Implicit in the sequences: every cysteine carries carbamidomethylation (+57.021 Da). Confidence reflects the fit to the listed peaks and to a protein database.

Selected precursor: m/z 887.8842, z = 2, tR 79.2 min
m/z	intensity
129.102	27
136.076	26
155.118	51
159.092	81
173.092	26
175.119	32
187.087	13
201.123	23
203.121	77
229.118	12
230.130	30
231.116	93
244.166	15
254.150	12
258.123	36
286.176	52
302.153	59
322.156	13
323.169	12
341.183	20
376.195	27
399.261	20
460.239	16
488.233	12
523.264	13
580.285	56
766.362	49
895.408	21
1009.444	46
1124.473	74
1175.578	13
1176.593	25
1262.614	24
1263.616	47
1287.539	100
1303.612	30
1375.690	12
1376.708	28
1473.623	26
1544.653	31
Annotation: 136.076 [immonium Y], 159.092 [immonium W], 175.119 [y1], 203.121 [a2], 230.130 [internal-AW-CO], 231.116 [b2], 258.123 [internal-AW], 302.153 [b3], 376.195 [y3], 460.239 [a4], 488.233 [b4], 523.264 [y4], 580.285 [y5], 766.362 [y6], 895.408 [y7], 1009.444 [y8], 1124.473 [y9], 1287.539 [y10], 1473.623 [y11], 1544.653 [y12]
Hits:
1. VMAWYDNEWGFSNR (confident, 99%)
Monoisotopic mass: 1773.7569 Da; Bonds covered: 11 of 13; Protein match: Glyceraldehyde-3-phosphate dehydrogenase (gapA, Q1D8J1); Position in protein: 310-323; Measured neutral mass: 1773.754 Da
Probable co-eluting peptide: TAIILSGGNIDMNVISR, charge 2, m/z 887.48; its peaks: 173.092 [b2], 286.176 [b3], 399.261 [b4], 1175.578 [y11], 1262.614 [y12]

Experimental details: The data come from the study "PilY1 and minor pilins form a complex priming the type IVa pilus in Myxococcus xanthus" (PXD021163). Source organism: Myxococcus xanthus DK 1622. Recorded for this sample: strain: DK1622 derivative. Protease for the digest: trypsin. The data come from Q Exactive.